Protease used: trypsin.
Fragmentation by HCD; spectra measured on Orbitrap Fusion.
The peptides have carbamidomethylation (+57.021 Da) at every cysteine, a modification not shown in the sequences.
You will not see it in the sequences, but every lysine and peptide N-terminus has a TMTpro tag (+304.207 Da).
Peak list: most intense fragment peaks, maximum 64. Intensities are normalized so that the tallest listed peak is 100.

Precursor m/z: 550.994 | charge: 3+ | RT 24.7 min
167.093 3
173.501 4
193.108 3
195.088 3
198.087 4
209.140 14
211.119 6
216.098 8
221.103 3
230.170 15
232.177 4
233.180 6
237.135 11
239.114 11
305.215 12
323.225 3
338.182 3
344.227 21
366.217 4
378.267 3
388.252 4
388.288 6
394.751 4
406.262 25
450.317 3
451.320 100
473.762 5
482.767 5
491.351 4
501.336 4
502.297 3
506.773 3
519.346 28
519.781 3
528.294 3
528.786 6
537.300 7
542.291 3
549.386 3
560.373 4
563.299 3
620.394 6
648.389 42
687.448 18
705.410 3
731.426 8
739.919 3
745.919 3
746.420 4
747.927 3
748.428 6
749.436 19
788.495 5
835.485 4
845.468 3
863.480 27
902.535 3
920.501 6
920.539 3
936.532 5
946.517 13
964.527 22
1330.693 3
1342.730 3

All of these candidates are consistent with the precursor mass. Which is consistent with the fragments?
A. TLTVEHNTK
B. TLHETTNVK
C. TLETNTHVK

C.

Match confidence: 0.99
Identified fragments:
198.087 internal TN-H2O
209.140 internal HV-CO
211.119 internal TH-CO
216.098 internal TN
221.103 internal TH-H2O
237.135 internal HV
239.114 internal TH
305.215 whole tag
338.182 internal THV
344.227 y_3^2+
378.267 a_1
394.751 y_4^2+
406.262 b_1
451.320 y_1
491.351 a_2
501.336 b_2-H2O
502.297 y_6^2+
519.346 b_2
542.291 b_7-H2O^2+
620.394 a_3
648.389 b_3
687.448 y_3
731.426 b_4-H2O
749.436 b_4
788.495 y_4
835.485 a_5
845.468 b_5-H2O
863.480 b_5
902.535 y_5
936.532 a_6
946.517 b_6-H2O
964.527 b_6